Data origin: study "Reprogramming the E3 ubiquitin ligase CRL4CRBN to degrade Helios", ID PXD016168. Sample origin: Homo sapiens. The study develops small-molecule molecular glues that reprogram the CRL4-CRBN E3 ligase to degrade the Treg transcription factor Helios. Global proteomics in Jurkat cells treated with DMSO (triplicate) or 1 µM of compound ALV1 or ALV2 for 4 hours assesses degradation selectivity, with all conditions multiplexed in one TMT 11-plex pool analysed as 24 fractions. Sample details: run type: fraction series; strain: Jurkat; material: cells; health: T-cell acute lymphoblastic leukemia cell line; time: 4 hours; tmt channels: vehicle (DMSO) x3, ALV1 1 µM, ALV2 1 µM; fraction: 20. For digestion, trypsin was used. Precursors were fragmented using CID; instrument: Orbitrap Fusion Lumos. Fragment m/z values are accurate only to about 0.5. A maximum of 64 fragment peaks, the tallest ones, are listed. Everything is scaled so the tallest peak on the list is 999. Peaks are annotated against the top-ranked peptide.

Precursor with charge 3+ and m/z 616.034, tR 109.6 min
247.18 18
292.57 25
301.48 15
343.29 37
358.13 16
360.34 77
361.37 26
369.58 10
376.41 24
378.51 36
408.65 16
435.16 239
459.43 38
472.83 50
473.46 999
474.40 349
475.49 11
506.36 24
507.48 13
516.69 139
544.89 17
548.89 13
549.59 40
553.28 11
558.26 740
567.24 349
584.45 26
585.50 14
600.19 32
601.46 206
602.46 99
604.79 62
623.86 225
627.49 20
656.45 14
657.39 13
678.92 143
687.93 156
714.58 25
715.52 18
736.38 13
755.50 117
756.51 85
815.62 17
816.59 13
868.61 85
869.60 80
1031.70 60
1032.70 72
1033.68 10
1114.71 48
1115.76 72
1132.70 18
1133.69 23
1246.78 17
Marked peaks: 376.41 = y1, 473.46 = y2, 601.46 = y3, 714.58 = y4, 459.43 = b2, 627.49 = b4, 755.50 = b5, 868.61 = b6, 435.16 = b6²⁺, 1031.70 = b7, 516.69 = b7²⁺, 1132.70 = b8, 567.24 = b8²⁺, 584.45 = y3-NH3, 1114.71 = b8-H2O, 1115.76 = b8-NH3, 558.26 = b8-H2O²⁺, 474.40 = y2 isotope, 602.46 = y3 isotope
Possible identities:
  (tmt)-QTPAQLYTLQPK(tmt) 99%
PTMs: a TMT 6/10/11-plex tag on the N-terminus and a TMT 6/10/11-plex tag on K12
Theoretical neutral mass: 1845.0766 Da
Explained intensity: 71%
Bond coverage: 9 of 11
Protein match: Bifunctional purine biosynthesis protein ATIC (ATIC, P31939)
Neutral mass: 1845.080 Da
Peptide ends: one end was not made by the enzyme
Order not shown by the fragments: Q1-T2, P3-A4